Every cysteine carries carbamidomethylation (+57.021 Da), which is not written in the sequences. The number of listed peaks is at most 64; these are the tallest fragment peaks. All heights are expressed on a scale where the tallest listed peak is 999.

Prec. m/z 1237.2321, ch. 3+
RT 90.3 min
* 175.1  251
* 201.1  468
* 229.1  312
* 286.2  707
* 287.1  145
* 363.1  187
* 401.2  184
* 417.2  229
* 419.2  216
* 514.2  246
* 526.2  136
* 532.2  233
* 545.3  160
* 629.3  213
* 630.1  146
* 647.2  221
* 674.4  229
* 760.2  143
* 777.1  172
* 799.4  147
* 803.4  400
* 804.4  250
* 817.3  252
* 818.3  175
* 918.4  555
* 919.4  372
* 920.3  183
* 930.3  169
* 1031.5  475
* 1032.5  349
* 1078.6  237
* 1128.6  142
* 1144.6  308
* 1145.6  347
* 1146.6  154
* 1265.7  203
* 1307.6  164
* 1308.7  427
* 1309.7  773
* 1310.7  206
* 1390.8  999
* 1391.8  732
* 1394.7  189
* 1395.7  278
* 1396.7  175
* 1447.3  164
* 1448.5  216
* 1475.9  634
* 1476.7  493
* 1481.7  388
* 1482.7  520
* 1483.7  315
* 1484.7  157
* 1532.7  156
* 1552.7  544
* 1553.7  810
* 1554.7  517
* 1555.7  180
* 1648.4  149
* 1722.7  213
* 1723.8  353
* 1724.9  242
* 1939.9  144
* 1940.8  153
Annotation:
286.2,b3
918.4,y7
1552.7,y13
1031.5,y8
201.1,a2
1308.7,y23^2
803.4,y6
1481.7,y12
919.4,y7 M+1
1032.5,y8 M+1
229.1,b2
1144.6,y9
817.3,b8
175.1,y1
804.4,y6 M+1
514.2,b5-18
532.2,b5
674.4,y5
417.2,b4
647.2,b6
1722.7,y15
1394.7,y11
777.1,y13^2
930.3,b9
1307.6,y10
545.3,y4
799.4,b8-18
760.2,b7
Rank 1: DLGMDDLGIYSCDVTDTDGIASSYLIDEEELKR via the M+1 peak (0.30) or another sequence or form (0.70)
Precursor neutral mass: 3708.674 Da (M+1 peak)

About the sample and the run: The sample analysed here came from Homo sapiens. Conditions of this sample: material: skeletal muscle biopsy; clinical group: healthy (no neuromuscular disorder); extract: whole tissue protein lysate, tryptic digest. The protease used was trypsin. Mass spectrometer: Orbitrap Fusion Lumos. Fragmentation method: HCD. Fragment masses are of low resolution, good to about 0.5 m/z.